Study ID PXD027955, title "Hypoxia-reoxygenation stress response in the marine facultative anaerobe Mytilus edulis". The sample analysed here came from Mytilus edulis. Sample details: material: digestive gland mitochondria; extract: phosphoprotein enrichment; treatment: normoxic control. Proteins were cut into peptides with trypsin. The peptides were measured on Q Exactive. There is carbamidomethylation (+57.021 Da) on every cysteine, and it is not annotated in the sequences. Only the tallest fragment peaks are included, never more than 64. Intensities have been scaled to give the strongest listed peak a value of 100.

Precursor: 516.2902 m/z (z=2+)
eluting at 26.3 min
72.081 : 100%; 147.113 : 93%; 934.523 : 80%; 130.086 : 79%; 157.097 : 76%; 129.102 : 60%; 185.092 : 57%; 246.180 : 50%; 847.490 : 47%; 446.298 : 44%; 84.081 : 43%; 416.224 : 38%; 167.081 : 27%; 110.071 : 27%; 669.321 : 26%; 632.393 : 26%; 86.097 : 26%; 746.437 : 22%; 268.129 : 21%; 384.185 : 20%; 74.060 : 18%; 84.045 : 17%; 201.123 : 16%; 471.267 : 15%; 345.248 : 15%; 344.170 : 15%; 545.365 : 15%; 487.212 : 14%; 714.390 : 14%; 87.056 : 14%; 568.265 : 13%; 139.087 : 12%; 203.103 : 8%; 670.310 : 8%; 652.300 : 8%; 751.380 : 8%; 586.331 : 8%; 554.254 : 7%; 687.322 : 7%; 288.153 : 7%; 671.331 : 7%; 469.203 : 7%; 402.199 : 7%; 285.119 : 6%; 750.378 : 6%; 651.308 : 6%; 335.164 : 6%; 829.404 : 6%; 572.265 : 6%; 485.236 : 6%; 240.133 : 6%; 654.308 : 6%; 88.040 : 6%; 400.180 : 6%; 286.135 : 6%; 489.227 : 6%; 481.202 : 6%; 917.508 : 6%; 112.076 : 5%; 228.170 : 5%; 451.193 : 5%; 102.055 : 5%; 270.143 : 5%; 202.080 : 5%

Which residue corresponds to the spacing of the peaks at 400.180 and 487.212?
The spacing comes out at 87.032. That corresponds to serine (S), residue mass 87.032.

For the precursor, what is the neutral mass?
Computed: 1030.566 Da. Method: (m/z − 1.00728) × 2.

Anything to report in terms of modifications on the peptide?
Negative.

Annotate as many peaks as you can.
| m/z | ion |
|---|---|
| 72.081 | V immonium |
| 147.113 | y1 |
| 934.523 | y9 |
| 130.086 | y1-NH3 |
| 157.097 | a2 |
| 129.102 | y1-H2O |
| 185.092 | b2 |
| 246.180 | y2 |
| 847.490 | y8 |
| 446.298 | y4 |
| 84.081 | K-NH3 immonium |
| 167.081 | b2-H2O |
| 669.321 | b7-H2O |
| 632.393 | y6 |
| 746.437 | y7 |
| 268.129 | b3-H2O |
| 74.060 | T immonium |
| 201.123 | internal VT |
| 345.248 | y3 |
| 545.365 | y5 |
| 487.212 | b5 |
| 87.056 | N immonium |
| 568.265 | b6-H2O |
| 670.310 | b7-NH3 |
| 687.322 | b7 |
| 288.153 | internal SVT |
| 469.203 | b5-H2O |
| 402.199 | internal TNSV |
| 400.180 | b4 |
| 286.135 | b3 |
| 228.170 | y2-H2O |
| 270.143 | internal SVT-H2O |
| 202.080 | internal NS |

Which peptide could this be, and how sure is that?
PSTNSVTVVK (prob. 0.99)